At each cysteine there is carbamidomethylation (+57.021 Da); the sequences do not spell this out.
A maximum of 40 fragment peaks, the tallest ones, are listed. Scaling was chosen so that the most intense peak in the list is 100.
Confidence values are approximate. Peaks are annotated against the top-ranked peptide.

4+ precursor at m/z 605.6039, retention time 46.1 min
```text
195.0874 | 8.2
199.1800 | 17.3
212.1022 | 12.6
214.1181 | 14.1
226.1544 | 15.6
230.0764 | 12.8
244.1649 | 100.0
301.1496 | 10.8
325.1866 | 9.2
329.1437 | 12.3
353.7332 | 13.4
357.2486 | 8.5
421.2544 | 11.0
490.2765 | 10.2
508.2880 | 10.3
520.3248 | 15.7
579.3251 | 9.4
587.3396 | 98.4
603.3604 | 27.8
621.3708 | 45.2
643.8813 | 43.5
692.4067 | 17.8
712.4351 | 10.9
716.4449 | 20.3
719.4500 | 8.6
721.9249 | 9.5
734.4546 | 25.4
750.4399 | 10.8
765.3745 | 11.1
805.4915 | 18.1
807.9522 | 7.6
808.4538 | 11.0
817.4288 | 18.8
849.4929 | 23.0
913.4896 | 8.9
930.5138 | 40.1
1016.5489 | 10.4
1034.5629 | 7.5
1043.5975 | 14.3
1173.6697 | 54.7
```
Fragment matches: 244.1649 = y2 +PK, 357.2486 = y3 +L, 712.4351 = y6 +QNL, 849.4929 = y7 +H, 1173.6697 = y10 +PNI, 587.3396 = y10++, 643.8813 = y11++ +L, 721.9249 = y13++ +GV, 750.4399 = y14++ +G, 807.9522 = y15++ +N(deam), 421.2544 = b4, 520.3248 = b5 +V, 621.3708 = b6 +T, 734.4546 = b7 +I, 805.4915 = b8 +A, 1034.5629 = b11 +N(deam)GG, 226.1544 = y2-H2O, 603.3604 = b6-H2O, 716.4449 = b7-H2O, 1016.5489 = b11-H2O, 199.1800 = a2, 195.0874 = int(GH), 212.1022 = int(PN), 214.1181 = int(GGV), 230.0764 = int(N(deam)GG), 325.1866 = int(LPN), 329.1437 = int(N(deam)GGV), 808.4538 = y15++ M+1
Call: LLGHVTIAN(deam)GGVLPNIHQNLLPK
Confidence in the match: 0.95
Mods: deamidation on N9
Chemical formula: C110H183N31O30
Theoretical neutral mass: 2418.3747 Da
Precursor mass error: +4.9 ppm
Measured neutral mass: 2418.386 Da

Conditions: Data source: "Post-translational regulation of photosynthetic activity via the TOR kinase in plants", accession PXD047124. The sample derives from Nicotiana benthamiana. Digestion protease: trypsin. Fragmentation by HCD; spectra measured on Q Exactive.